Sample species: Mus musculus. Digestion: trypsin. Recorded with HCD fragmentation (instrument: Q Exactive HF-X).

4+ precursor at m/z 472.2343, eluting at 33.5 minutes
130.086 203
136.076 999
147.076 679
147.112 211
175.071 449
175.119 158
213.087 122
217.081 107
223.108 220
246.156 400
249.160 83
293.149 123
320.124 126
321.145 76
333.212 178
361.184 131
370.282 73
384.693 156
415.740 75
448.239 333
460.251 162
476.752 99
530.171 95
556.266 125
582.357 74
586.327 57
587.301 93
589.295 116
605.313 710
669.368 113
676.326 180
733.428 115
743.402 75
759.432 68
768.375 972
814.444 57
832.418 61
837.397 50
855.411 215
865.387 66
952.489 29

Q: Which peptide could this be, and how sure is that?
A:
- KKIPDPDSDDVSEVDAR (99%)

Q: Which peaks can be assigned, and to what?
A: 175.119 = y(1); 246.156 = y(2); 361.184 = y(3); 370.282 = b(3); 460.251 = y(4); 556.266 = b(10)++; 582.357 = b(5); 589.295 = y(5); 676.326 = y(6)

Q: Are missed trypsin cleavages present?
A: Missed sites: 2, after K1 and K2.

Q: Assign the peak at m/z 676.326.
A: The ion observed at m/z 676.326 is y(6). It represents the last 6 residues (SEVDAR), charge 1+.

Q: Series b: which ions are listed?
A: b3, b5 and b10.